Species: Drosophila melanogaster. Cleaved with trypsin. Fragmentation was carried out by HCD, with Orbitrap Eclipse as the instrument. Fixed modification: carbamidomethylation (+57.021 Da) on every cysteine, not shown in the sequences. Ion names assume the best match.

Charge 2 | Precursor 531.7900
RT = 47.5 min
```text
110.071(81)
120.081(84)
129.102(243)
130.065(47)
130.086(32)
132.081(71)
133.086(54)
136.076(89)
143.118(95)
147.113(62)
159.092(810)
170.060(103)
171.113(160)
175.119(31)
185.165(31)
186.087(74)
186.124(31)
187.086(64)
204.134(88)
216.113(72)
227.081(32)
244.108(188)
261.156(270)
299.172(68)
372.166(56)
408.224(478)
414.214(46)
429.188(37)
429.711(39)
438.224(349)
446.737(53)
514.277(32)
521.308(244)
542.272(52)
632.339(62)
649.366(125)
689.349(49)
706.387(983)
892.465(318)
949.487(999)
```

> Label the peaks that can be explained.
y1 147.113
y2 204.134
y3 261.156
y4 408.224
y5 521.308
y6 649.366
y7 706.387
y8 892.465
y8(2+) 446.737
y9 949.487
b2 171.113
b4 414.214
b5 542.272
y1-H2O 129.102
y1-NH3 130.086
y2-H2O 186.124
y6-NH3 632.339
y8-NH3(2+) 438.224
a2 143.118
a5 514.277
int GQ 186.087
int GW-CO 216.113
int GW 244.108
int GQI 299.172
int WGQ 372.166
int GWGQ 429.188
immonium F 120.081
immonium W 159.092

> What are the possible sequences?
* IGWGQIFGGK	0.99

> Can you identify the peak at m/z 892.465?
For m/z 892.465, the assignment is y8: the last 8 residues (WGQIFGGK), charge 1+.

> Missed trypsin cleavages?
No, none.

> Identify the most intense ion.
The peak at m/z 949.487 is the ion y9, which here means the last 9 residues (GWGQIFGGK), charge 1+.

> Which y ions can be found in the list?
y1, y2, y3, y4, y5, y6, y7, y8 and y9.